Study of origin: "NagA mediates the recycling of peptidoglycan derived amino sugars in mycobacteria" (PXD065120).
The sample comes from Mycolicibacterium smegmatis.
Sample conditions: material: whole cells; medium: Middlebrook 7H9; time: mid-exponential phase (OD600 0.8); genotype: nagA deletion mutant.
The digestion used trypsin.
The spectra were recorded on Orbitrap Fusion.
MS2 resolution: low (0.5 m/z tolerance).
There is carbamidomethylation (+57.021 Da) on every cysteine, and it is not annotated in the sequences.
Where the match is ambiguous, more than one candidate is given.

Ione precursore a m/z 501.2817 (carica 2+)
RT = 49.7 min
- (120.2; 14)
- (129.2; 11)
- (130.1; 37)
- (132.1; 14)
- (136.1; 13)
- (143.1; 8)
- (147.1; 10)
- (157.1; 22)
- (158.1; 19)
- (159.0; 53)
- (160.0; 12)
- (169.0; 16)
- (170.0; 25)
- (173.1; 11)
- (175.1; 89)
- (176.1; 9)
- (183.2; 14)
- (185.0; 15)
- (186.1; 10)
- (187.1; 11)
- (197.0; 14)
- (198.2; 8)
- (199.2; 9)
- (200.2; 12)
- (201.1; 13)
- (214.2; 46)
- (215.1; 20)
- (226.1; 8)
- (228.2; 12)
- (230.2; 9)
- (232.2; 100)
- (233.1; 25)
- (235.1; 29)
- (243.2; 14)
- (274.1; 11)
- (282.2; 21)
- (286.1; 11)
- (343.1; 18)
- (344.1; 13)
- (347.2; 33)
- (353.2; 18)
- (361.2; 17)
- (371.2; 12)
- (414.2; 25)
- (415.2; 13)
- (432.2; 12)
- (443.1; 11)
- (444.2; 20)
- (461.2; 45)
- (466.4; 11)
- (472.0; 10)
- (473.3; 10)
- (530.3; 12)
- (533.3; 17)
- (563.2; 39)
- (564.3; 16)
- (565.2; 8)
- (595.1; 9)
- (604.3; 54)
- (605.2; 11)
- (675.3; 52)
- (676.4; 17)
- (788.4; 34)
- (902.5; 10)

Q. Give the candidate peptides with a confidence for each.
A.
1. VNLAAMVQR (0.99)

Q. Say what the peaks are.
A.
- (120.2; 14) [unassigned]
- (129.2; 11) [unassigned]
- (130.1; 37) [unassigned]
- (132.1; 14) [unassigned]
- (136.1; 13) [unassigned]
- (143.1; 8) [unassigned]
- (147.1; 10) [unassigned]
- (157.1; 22) [y1-H2O]
- (158.1; 19) [unassigned]
- (159.0; 53) [unassigned]
- (160.0; 12) [unassigned]
- (169.0; 16) [unassigned]
- (170.0; 25) [unassigned]
- (173.1; 11) [unassigned]
- (175.1; 89) [y1]
- (176.1; 9) [unassigned]
- (183.2; 14) [unassigned]
- (185.0; 15) [unassigned]
- (186.1; 10) [unassigned]
- (187.1; 11) [unassigned]
- (197.0; 14) [b2-NH3]
- (198.2; 8) [unassigned]
- (199.2; 9) [unassigned]
- (200.2; 12) [unassigned]
- (201.1; 13) [unassigned]
- (214.2; 46) [b2]
- (215.1; 20) [unassigned]
- (226.1; 8) [unassigned]
- (228.2; 12) [unassigned]
- (230.2; 9) [unassigned]
- (232.2; 100) [unassigned]
- (233.1; 25) [unassigned]
- (235.1; 29) [unassigned]
- (243.2; 14) [unassigned]
- (274.1; 11) [unassigned]
- (282.2; 21) [unassigned]
- (286.1; 11) [y2-NH3]
- (343.1; 18) [unassigned]
- (344.1; 13) [unassigned]
- (347.2; 33) [unassigned]
- (353.2; 18) [unassigned]
- (361.2; 17) [unassigned]
- (371.2; 12) [unassigned]
- (414.2; 25) [unassigned]
- (415.2; 13) [unassigned]
- (432.2; 12) [unassigned]
- (443.1; 11) [unassigned]
- (444.2; 20) [unassigned]
- (461.2; 45) [unassigned]
- (466.4; 11) [unassigned]
- (472.0; 10) [unassigned]
- (473.3; 10) [unassigned]
- (530.3; 12) [unassigned]
- (533.3; 17) [y4]
- (563.2; 39) [unassigned]
- (564.3; 16) [unassigned]
- (565.2; 8) [unassigned]
- (595.1; 9) [unassigned]
- (604.3; 54) [y5]
- (605.2; 11) [y5 isotope]
- (675.3; 52) [y6]
- (676.4; 17) [y6 isotope]
- (788.4; 34) [y7]
- (902.5; 10) [y8]